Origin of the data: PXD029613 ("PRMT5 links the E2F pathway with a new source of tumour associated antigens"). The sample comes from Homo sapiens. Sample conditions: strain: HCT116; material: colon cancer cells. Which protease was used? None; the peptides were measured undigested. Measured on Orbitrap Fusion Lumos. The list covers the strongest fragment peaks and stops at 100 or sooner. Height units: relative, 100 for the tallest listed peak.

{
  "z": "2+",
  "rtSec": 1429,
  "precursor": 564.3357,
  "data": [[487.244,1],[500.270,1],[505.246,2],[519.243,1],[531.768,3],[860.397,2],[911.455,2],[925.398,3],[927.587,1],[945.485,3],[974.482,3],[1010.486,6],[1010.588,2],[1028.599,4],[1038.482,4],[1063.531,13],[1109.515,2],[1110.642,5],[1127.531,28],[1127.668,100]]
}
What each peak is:
1127.668 → parent
1010.588 → b8
927.587 → y7
Call: AEQLRRQKV (fairly high)
Mods: none; Molecular formula: C47H86N18O14; Theoretical neutral mass: 1126.6571 Da; Precursor error: -0.2 ppm; Intensity explained: 55%; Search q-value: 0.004; Species: Homo sapiens